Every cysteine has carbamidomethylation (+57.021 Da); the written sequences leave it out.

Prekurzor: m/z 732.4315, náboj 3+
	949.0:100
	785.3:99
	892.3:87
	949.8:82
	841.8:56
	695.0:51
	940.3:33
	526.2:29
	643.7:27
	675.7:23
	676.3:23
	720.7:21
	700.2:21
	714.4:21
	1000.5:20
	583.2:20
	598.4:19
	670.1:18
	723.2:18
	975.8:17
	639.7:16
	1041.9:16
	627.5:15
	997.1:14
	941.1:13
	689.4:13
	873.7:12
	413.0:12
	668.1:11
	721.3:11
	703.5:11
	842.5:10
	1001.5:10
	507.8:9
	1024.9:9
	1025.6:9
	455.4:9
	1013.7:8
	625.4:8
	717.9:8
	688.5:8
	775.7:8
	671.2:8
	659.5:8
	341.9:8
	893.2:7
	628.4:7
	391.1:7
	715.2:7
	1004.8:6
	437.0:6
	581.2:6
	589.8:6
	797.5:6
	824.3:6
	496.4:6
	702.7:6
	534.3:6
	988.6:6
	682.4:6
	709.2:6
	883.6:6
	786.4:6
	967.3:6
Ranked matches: {"IGKNTLVALREPSLGPVFGVK": "fairly high"}
Matched intensity: 50%
Bond coverage: 13 of 20
Order not fixed by the main ion series: G2-K3, V7-A8, R10-E11, P12-L14, F18-G19, V20-K21
Interpreted peaks: 496.4 = b5-H2O, 598.4 = b11++, 627.5 = b6, 643.7 = y12++, 695.0 = y20+++, 700.2 = y13++, 703.5 = y7, 775.7 = b15++, 785.3 = y15++, 797.5 = b8, 824.3 = b16++, 841.8 = y16++, 873.7 = b17++, 892.3 = y17++, 949.0 = y18++, 975.8 = b19++, 1000.5 = y10, 1001.5 = y10 13C, 1041.9 = y20++

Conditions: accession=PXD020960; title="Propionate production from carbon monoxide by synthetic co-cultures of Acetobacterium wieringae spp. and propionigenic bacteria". The study's record names Acetobacterium wieringae and Anaerotignum neopropionicum DSM 3847. Digestion was done with trypsin. The instrument in this experiment was LTQ Orbitrap; ions were fragmented by CID. Expect fragment mass errors of up to 0.5 m/z.